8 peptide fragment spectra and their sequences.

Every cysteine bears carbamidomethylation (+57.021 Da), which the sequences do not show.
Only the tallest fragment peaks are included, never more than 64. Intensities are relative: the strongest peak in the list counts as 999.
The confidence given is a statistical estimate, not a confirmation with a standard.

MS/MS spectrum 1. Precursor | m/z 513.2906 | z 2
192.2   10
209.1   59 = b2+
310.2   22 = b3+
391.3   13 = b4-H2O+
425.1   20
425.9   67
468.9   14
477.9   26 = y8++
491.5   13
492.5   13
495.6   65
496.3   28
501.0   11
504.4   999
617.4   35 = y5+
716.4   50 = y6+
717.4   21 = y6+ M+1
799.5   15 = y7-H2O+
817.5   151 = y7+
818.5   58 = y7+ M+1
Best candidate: AHTVLEVTR (near certain, 99%)

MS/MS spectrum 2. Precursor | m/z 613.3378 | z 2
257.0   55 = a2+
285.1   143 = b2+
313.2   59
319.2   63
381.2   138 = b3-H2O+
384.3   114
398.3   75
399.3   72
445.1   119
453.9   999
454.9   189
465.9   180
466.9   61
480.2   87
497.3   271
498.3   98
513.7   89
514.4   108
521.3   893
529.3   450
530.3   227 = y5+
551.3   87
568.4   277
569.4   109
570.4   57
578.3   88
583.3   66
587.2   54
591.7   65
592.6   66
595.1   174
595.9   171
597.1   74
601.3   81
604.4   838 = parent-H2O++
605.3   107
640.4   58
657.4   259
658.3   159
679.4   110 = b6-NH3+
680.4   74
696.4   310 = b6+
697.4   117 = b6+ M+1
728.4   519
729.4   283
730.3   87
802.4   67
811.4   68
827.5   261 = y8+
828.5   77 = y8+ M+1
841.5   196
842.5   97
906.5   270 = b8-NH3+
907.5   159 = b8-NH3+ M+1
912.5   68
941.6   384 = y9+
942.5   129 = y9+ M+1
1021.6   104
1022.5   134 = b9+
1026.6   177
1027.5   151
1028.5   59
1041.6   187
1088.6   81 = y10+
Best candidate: HFNPTVLNVGK (near certain, 99%)

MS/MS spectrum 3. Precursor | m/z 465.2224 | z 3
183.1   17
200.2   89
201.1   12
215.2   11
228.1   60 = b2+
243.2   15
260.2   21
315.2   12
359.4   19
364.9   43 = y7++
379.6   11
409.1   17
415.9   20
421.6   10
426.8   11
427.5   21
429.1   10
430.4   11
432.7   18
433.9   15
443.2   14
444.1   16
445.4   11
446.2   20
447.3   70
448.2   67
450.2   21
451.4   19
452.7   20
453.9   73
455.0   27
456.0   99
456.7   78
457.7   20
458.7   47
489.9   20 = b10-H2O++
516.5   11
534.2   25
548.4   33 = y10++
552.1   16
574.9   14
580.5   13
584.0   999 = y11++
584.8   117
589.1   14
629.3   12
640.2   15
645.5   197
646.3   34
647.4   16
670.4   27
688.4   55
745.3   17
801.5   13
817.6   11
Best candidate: NIAM(ox)GYVSSGNHK (near certain, 99%)

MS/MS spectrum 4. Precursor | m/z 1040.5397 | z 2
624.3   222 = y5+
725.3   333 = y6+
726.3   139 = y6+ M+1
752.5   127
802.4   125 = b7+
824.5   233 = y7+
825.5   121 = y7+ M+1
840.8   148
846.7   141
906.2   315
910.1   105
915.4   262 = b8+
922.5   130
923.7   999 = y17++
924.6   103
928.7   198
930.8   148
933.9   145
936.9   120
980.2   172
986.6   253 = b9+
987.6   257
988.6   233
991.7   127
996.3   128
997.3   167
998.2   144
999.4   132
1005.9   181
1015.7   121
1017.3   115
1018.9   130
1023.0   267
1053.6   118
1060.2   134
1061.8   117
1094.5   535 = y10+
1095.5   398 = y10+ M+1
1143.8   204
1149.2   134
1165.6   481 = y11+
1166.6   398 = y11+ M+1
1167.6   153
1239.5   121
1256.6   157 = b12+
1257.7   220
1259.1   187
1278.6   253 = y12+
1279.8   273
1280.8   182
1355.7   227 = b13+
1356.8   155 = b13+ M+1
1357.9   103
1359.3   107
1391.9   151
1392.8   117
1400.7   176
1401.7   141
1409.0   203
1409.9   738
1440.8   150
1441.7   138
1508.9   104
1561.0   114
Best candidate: AYPELDIIAGNVVTSYQAR (very likely, 90%)

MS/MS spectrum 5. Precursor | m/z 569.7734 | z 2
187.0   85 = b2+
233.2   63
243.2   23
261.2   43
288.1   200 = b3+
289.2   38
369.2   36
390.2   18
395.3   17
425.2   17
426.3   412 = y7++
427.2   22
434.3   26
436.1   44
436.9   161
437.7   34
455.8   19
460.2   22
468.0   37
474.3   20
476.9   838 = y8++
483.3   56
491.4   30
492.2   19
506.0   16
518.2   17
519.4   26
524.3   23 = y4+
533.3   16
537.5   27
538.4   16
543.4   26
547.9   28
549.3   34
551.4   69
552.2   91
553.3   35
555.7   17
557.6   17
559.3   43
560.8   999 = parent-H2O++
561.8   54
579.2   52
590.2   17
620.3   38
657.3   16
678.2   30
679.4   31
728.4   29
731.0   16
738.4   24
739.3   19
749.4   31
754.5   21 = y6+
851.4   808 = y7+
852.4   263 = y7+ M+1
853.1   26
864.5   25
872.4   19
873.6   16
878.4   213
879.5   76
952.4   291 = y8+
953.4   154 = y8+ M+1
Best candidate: SVTPETEYGR (very likely, 90%)

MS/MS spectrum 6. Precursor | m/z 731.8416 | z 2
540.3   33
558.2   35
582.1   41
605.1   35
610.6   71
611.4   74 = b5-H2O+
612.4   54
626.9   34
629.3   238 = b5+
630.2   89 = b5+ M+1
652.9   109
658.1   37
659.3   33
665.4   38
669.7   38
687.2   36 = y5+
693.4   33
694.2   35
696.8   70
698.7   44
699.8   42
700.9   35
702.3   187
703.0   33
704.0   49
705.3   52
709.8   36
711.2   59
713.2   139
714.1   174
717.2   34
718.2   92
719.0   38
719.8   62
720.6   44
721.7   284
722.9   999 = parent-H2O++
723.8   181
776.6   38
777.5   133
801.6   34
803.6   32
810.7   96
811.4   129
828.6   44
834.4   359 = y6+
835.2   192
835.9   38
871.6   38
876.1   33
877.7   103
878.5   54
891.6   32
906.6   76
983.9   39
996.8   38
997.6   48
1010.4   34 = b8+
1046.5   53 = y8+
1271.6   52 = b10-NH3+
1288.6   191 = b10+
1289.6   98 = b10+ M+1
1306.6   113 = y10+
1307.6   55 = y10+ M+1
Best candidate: RPYPDFSFYDR (near certain, 99%)

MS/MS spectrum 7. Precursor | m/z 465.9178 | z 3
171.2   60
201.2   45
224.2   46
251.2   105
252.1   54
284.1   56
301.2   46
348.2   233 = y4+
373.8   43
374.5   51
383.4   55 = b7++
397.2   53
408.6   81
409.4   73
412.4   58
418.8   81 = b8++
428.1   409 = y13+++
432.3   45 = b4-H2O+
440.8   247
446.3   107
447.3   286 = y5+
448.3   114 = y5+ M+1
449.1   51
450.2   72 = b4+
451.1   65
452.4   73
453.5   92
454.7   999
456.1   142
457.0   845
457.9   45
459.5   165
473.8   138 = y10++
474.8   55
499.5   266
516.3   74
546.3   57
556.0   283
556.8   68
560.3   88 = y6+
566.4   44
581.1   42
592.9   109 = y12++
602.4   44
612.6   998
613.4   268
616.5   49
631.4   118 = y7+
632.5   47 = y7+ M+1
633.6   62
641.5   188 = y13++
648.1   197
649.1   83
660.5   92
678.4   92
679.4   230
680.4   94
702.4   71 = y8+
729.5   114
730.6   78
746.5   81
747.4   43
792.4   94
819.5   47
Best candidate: NPTHPFAAIVGGSK (near certain, 99%)

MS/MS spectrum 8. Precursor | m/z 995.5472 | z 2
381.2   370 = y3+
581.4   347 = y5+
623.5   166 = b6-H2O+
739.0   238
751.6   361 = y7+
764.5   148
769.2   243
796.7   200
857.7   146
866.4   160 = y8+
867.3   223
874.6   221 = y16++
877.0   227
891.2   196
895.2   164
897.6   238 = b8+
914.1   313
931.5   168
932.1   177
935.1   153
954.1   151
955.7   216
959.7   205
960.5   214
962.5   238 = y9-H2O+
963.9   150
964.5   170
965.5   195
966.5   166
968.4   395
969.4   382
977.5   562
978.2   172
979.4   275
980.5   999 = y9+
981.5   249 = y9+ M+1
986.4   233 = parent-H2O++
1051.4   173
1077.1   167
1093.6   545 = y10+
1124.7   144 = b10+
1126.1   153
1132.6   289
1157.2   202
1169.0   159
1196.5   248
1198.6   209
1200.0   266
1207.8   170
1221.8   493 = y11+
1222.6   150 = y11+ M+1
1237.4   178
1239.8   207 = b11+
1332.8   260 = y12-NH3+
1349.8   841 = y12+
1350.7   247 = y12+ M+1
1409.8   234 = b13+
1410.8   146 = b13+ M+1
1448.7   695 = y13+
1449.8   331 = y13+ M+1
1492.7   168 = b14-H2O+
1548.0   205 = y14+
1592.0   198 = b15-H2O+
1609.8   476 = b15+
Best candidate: IESIVVQQINDGLTVYAK (near certain, 99%)

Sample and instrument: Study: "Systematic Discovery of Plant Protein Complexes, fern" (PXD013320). Source organism: Ceratopteris richardii. Recorded for this sample: run type: fraction series; material: frond extract; extract: native extract, size exclusion chromatography. Enzyme used for proteolysis: trypsin. The instrument in this experiment was Orbitrap Fusion. Fragment m/z values are accurate only to about 0.5.